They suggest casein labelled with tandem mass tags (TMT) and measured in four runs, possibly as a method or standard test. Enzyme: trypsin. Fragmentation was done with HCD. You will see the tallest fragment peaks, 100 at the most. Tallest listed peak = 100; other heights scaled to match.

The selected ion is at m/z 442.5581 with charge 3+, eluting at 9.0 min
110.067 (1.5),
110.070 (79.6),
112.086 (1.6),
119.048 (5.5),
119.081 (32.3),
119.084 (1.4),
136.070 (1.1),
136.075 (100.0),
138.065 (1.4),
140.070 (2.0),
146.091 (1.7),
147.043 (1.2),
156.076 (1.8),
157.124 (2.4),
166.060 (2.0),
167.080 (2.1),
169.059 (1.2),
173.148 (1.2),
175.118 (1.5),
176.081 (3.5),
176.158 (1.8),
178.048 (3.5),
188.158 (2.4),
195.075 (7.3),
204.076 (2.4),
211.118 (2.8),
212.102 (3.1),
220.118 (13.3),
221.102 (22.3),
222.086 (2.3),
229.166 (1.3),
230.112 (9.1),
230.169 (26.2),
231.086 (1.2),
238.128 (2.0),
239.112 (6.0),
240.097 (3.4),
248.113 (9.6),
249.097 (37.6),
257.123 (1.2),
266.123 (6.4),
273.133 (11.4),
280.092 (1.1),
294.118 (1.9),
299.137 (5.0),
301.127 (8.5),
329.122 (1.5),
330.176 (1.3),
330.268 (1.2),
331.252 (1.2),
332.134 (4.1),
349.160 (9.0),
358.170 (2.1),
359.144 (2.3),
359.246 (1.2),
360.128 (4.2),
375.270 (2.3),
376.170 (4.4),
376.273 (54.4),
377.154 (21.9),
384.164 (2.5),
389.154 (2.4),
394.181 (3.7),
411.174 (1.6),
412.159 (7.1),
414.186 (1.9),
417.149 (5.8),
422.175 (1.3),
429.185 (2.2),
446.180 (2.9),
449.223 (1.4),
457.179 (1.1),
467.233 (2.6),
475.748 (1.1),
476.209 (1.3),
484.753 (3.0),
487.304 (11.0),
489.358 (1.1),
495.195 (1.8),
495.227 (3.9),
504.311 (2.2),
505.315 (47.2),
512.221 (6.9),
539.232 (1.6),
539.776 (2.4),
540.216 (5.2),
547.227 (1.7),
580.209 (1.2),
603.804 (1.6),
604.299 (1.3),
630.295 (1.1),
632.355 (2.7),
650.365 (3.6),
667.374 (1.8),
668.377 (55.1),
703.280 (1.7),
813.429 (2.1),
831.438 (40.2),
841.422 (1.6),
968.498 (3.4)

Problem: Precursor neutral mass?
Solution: By the relation M = (m/z − 1.00728) × 3, M is 1324.652 Da.

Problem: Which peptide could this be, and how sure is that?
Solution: TQQHYYEK(+229.16)
Confidence in the match: 99%

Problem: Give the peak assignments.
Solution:
Imm-H 110.070
Imm-Y 136.075
b2-H2O 212.102
b2 230.112
cleaved tag 230.169
internal QH-CO 238.128
b4-H2O 2+ 239.112
internal QQ 257.123
internal QH 266.123
internal HY-CO 273.133
internal HY 301.127
a3 330.176
b3 358.170
y1-NH3 359.246
y1 376.273
internal QQH 394.181
internal QHY 429.185
a4 467.233
y5-H2O 2+ 475.748
y5 2+ 484.753
y2-H2O 487.304
b4 495.227
y2 505.315
y6-H2O 2+ 539.776
y7-H2O 2+ 603.804
y7-NH3 2+ 604.299
y3-H2O 650.365
y3 668.377
y4-H2O 813.429
y4 831.438
y5 968.498

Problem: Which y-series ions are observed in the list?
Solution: y1, y2, y3, y4 and y5.

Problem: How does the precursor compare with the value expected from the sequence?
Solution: From the calculated m/z, 442.5611, an error of -6.8 ppm follows.

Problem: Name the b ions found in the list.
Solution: b2, b3 and b4.

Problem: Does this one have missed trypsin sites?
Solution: Missed cleavages: none.